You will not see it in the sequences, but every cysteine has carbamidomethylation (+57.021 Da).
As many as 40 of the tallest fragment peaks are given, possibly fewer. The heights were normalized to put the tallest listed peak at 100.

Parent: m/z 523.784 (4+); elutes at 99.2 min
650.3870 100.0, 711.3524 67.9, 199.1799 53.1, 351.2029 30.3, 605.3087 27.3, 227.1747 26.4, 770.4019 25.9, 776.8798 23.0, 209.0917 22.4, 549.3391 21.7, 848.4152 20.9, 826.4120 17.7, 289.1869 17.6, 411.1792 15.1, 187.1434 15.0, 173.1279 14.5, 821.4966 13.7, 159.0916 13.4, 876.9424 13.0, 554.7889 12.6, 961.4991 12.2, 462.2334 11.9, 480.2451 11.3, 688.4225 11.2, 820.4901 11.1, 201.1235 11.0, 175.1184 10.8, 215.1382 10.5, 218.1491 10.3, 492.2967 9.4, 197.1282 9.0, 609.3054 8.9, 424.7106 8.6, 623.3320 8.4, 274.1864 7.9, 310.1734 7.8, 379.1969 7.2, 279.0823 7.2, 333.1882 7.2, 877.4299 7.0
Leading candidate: IILTVDDITFLHPHGGTSR
Confidence in the match: 0.99
Alternative assignments: none
Modified residues: none | Share of listed intensity explained: 40% | Bonds covered: 10 of 18 | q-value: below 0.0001 | Protein: Retinal guanylyl cyclase 1 (GUCY2D, Q02846) | Protein positions: 503-521 | Neutral mass: 2091.107 Da | Order taken from the database: D6-I8, P13-S18
Matched peaks: 175.1184 (y1), 199.1799 (a2), 227.1747 (b2), 424.7106 (y8^2), 554.7889 (y10^2), 605.3087 (y11^2), 711.3524 (y7), 776.8798 (y14^2), 826.4120 (y15^2), 848.4152 (y8), 876.9424 (y16^2), 961.4991 (y9)

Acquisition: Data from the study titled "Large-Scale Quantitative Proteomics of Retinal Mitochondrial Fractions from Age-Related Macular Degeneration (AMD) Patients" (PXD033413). The sample is from Homo sapiens. RPE pellets freeze/thawed, differential centrifugation to organelle-enriched fraction; surfactant cocktail extraction, precipitation, on-pellet tryptic digestion; nano-LC (65 cm C18, 180 min) Orbitrap Fusion Lumos DDA, HCD, 240k MS1 (IonStar label-free). The digesting enzyme was trypsin. What were the spectra measured on? Orbitrap Fusion Lumos.